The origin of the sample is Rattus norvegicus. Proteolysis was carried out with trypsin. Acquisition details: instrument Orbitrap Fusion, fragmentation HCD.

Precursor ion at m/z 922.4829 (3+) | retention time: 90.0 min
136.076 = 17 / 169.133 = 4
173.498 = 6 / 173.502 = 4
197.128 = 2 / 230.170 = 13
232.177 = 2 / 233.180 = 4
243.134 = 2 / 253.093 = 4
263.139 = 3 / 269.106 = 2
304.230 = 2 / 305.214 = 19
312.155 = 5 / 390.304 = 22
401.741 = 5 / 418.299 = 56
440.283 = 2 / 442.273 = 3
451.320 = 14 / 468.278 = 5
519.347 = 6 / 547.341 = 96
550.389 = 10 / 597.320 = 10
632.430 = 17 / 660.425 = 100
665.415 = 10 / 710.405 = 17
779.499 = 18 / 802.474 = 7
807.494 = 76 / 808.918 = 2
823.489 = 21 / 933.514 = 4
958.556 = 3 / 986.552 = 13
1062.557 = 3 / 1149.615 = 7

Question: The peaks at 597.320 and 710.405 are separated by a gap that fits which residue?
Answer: The interval measures 113.085 and matches leucine or isoleucine (L/I), residue mass 113.084.

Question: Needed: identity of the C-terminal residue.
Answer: Lysine (K)

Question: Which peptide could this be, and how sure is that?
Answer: (tmtpro)-YELLYYPVDGSVEMHDVK(tmtpro), confident, 99%

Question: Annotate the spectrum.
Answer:
Y immonium: 136.076
tag ion: 305.214
int. PVD: 312.155
y(4)++: 401.741
a(1)+: 440.283
y(1)+: 451.320
b(1)+: 468.278
y(2)+: 550.389
b(2)+: 597.320
y(3)+: 665.415
b(3)+: 710.405
y(4)+: 802.474
y(12)++: 808.918
b(4)+: 823.489
y(5)+: 933.514
a(5)+: 958.556
b(5)+: 986.552
y(6)+: 1062.557
b(6)+: 1149.615

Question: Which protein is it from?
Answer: Nucleoside diphosphate kinase homolog 7 (Nme7, Q9QXL7), residues 43 to 60.

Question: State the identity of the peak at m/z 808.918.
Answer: Ion: y(12)++. m/z: 808.918. Corresponds to the last 12 residues (PVDGSVEMHDVK), charge 2+.

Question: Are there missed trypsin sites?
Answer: The peptide contains none.

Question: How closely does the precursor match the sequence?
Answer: Calculated m/z 922.4832 implies an error of -0.4 ppm.